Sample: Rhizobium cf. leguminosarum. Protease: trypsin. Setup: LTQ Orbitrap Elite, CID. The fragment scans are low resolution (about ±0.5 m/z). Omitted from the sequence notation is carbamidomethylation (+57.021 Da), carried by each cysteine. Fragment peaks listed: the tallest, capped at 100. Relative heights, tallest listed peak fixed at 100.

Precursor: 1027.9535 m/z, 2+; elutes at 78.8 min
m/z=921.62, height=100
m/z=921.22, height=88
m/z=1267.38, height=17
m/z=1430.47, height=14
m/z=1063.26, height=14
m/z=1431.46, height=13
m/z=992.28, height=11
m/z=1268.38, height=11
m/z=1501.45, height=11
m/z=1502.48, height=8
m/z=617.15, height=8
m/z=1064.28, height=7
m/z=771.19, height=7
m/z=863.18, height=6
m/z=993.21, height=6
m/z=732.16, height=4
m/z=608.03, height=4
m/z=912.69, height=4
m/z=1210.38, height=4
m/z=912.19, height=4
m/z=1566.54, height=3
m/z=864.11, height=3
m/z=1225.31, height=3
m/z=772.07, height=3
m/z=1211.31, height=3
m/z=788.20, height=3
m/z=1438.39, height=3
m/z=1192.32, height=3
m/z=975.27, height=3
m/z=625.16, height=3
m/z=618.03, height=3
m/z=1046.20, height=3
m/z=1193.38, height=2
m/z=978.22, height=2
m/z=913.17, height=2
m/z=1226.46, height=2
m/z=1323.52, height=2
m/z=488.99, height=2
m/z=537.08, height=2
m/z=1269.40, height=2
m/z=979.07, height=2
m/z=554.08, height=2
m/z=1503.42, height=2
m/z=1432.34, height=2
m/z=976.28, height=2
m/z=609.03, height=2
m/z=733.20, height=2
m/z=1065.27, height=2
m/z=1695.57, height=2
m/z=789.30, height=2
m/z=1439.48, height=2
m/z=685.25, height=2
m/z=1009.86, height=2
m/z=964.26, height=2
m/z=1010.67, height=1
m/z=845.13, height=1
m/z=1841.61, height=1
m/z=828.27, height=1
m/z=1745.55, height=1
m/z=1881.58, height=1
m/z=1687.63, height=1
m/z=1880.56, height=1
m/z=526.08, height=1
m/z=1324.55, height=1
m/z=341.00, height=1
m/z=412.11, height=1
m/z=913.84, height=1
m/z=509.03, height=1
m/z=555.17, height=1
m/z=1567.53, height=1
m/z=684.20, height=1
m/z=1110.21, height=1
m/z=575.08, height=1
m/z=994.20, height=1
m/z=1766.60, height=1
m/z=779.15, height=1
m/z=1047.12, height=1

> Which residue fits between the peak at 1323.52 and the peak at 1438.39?
Taking the difference yields 114.87, in agreement with aspartate (D), residue mass 115.03.

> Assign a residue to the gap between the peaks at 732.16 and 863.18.
The separation is 131.02, consistent with methionine (M) at residue mass 131.04.

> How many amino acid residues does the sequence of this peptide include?
19 residues long.

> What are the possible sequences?
VNPGWAYGFAEMDGAQADR
Confidence: 99%

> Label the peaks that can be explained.
y4 at 488.99 | b5-NH3 at 537.08 | b6-NH3 at 608.03 | b6-NH3 isotope at 609.03 | y6 at 617.15 | y6 isotope at 618.03 | b6 at 625.16 | y7 at 732.16 | y7 isotope at 733.20 | b7-NH3 at 771.19 | b7-NH3 isotope at 772.07 | b7 at 788.20 | b7 isotope at 789.30 | y8 at 863.18 | y8 isotope at 864.11 | y17++ at 921.62 | y18++ at 978.22 | y9 or b9 at 992.28 | y10 at 1063.26 | y10 isotope at 1064.28 | y11 at 1210.38 | y11 isotope at 1211.31 | y12 at 1267.38 | y12 isotope at 1268.38 | b12 at 1323.52 | b12 isotope at 1324.55 | y13 at 1430.47 | y13 isotope at 1431.46 | b13 at 1438.39 | b13 isotope at 1439.48 | y14 at 1501.45 | y14 isotope at 1502.48 | b15 at 1566.54 | b15 isotope at 1567.53

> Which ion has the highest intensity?
The ion at m/z 921.62 is y17++, corresponding to the last 17 residues (PGWAYGFAEMDGAQADR), charge 2+.

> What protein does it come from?
N-acetyl-gamma-glutamyl-phosphate reductase (argC, B5ZXZ1, Rhizobium leguminosarum), residues 87 to 105 (shared; other genes: 1).

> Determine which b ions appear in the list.
b6, b7, b12, b13 and b15.

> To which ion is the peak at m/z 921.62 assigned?
It is y17++ at m/z 921.62: the last 17 residues (PGWAYGFAEMDGAQADR), charge 2+.